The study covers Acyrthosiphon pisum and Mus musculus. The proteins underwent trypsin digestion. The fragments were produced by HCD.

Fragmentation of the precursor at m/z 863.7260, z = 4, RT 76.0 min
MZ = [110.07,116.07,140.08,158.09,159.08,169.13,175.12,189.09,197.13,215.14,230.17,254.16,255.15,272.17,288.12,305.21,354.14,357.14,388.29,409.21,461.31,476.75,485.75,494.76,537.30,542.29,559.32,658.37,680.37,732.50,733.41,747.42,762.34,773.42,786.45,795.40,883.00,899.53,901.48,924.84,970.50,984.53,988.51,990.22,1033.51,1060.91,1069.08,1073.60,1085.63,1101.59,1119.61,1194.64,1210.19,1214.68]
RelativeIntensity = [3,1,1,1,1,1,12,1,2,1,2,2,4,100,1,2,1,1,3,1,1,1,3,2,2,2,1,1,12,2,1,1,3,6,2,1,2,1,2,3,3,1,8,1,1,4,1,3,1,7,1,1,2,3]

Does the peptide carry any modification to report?
Yes, list a TMTpro tag on K20.

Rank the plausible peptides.
STTLRVDQSILTGESVSVIK(tmtpro)HTDPVPDPR, 99%

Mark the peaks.
y1 (175.12), y2 (272.17), y6 (680.37), y7 (795.40), y9 (1033.51), y10^2 (733.41), y13^2 (883.00), y17^2 (1069.08), y18^2 (1119.61), b2 (189.09), b5 (559.32), b7 (773.42), b8 (901.48), b9 (988.51), b9^2 (494.76), b10 (1101.59), b11 (1214.68), b12^2 (658.37), b20^2 (1210.19), b23^3 (924.84), b25^3 (990.22), b27^3 (1060.91), y1-NH3 (158.09), y2-H2O (254.16), y2-NH3 (255.15), b5-NH3 (542.29), b9-H2O (970.50), b9-H2O^2 (485.75), a10 (1073.60), internal-TG (159.08), internal-PV-CO (169.13), internal-PV (197.13), internal-TL (215.14), internal-TGE (288.12), internal-HTD (354.14), internal-DPVP (409.21), internal-SVIK(tmtpro) (732.50), H immonium (110.07), cleaved tag (305.21)

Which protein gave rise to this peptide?
Sarcoplasmic/endoplasmic reticulum calcium ATPase 1 (Atp2a1, Q8R429, Mus musculus), residues 170 to 198; number of other genes with the same peptide: 1.

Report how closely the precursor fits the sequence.
The computed m/z is 863.7234; the error is therefore +3.1 ppm.

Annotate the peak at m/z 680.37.
You are looking at y6 at m/z 680.37, which corresponds to the last 6 residues (PVPDPR), charge 1+.

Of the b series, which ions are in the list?
b2, b5, b7, b8, b9, b10, b11, b12, b20, b23, b25 and b27.